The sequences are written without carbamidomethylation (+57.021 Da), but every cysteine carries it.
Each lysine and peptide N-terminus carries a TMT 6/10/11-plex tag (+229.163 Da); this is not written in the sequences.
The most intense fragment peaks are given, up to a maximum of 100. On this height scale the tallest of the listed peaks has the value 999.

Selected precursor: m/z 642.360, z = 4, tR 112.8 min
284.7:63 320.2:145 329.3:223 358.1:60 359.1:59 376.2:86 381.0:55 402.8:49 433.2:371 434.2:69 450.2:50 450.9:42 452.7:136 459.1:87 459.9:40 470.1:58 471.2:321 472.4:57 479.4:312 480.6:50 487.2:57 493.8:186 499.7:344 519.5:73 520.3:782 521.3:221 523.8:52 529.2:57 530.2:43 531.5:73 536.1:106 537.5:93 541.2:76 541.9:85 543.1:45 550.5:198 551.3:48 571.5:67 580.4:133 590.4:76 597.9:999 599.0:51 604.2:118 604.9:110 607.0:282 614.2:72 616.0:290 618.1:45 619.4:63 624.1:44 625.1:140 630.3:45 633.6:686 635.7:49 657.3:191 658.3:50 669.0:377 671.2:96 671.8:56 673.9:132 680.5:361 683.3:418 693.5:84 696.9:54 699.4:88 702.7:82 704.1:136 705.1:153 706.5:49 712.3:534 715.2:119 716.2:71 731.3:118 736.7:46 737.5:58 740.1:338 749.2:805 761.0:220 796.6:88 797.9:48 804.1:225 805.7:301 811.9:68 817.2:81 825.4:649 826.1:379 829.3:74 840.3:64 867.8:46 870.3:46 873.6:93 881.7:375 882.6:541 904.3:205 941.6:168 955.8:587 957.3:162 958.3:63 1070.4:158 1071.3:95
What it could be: {"QLPFNQLHEALELFHSGK": 0.99}
Modified residues: only the fixed ones
Matched intensity: 50%
Bonds covered: 14 of 17
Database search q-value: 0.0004
Species: Mus musculus
Observed mass: 2565.411 Da
Cleavage: one end was not made by the enzyme
Residues the ladder does not order: Q1-L2, P3-F4, A10-L11
Assignments:
y11^2 749.2
y3 520.3
b12^2 825.4
b14^2 955.8
b16^3 712.3
b15^3 683.3
b9^2 669.0
b13^2 881.7
y2 433.2
y10^2 680.5
y11^3 499.7
b2 471.2
y12^2 805.7
y9^2 616.0
y4^2 329.3
y3+i 521.3
b11^2 761.0
y4 657.3
b7 1070.4
y8^2 or y13^3 580.4
b4 715.2
b8^2 604.2
b7+i 1071.3
y12^3 537.5
y16^3 699.4
y1 376.2
b5 829.3
b4+i 716.2
y2+i 434.2
b2+i 472.4
y4+i 658.3

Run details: The sample under study is from Mus musculus. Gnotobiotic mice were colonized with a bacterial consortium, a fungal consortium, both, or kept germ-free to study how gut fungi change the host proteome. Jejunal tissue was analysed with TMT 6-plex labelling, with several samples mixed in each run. Recorded for this sample: material: jejunal tissue. The digestion used trypsin. Fragmentation by CID; spectra measured on Orbitrap Fusion Lumos. Fragments were measured at unit resolution, so match them within 0.5 m/z.